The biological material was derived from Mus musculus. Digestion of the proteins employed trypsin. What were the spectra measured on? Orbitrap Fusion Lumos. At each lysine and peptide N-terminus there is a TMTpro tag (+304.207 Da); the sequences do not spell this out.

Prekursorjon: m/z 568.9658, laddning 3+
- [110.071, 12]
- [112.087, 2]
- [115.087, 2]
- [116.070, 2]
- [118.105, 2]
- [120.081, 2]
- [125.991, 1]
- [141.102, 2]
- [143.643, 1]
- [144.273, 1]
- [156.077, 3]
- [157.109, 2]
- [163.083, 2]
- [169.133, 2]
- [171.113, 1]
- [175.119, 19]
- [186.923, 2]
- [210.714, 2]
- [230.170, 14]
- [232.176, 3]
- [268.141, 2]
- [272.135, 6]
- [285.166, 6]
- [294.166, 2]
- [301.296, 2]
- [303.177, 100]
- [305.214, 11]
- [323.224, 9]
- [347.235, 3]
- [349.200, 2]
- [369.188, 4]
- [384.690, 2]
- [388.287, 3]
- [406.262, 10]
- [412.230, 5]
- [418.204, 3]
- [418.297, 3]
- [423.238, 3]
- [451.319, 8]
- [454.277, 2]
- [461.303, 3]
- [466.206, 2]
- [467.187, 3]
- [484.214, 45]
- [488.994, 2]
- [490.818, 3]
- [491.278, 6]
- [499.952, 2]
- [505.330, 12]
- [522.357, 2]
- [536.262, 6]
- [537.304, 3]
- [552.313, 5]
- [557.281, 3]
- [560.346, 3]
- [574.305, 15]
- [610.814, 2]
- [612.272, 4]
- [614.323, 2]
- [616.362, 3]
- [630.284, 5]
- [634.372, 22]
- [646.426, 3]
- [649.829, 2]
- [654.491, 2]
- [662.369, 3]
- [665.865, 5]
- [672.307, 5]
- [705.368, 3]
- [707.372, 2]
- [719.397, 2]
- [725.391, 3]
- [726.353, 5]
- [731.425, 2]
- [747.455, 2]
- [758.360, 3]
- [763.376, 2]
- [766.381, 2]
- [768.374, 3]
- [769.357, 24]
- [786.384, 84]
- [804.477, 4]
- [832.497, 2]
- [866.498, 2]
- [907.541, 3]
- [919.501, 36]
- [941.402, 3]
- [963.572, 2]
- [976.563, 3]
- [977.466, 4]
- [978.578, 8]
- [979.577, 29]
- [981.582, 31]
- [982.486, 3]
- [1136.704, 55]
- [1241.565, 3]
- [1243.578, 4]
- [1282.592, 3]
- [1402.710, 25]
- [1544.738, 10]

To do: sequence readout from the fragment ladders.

From precursor m/z 568.9658 and charge 3+, the neutral mass comes to 1703.876 Da.

y fragments, read from the C-terminus, starting with one water and one proton (19.018):
y1 175.119: +156.101 = R
y2 303.177: +128.058 = Q
y3 418.204: +115.027 = D
y4 574.305: +156.101 = R
y6 786.384: +212.079 = possibly D + P
Spacing between the final y ion and MH+: 918.50 = an unresolved gap

b series read N-terminus first; origin at a proton (1.007):
b1 406.262: +405.255 = T with the terminal +304.21
b2 505.330: +99.068 = V
b3 634.372: +129.042 = E
b4 747.455: +113.083 = L/I
b5 804.477: +57.022 = G
b6 919.501: +115.024 = D
b 1402.710: +483.209 = an unresolved gap
How far from the last b ion to MH+ minus water? 284.16 = possibly Q + R

What the steps support is TVELGD<212.079>RDQR; they leave the rest open. Mass does not tell L from I, so L stands for either.

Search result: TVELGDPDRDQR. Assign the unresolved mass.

- PD: calculated 212.080, observed 212.079
Calculated mass 1703.876 Da; observed 1703.876 Da.

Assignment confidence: 99%
Fragment ions: 175.119 is y1+; 303.177 is y2+; 418.204 is y3+; 574.305 is y4+; 786.384 is y6+; 536.262 is y9++; 406.262 is b1+; 505.330 is b2+; 634.372 is b3+; 747.455 is b4+; 804.477 is b5+; 919.501 is b6+; 1402.710 is b10+; 157.109 is y1-H2O+; 285.166 is y2-H2O+; 557.281 is y4-NH3+; 672.307 is y5-NH3+; 768.374 is y6-H2O+; 769.357 is y6-NH3+; 384.690 is y6-H2O++; 941.402 is y8-NH3+; 1282.592 is y11-NH3+; 616.362 is b3-H2O+; 171.113 is int LG; 272.135 is int DR; 369.188 is int PDR; 484.214 is int DPDR; 612.272 is int PDRDQ; 112.087 is imm. R-NH3; 305.214 is intact tag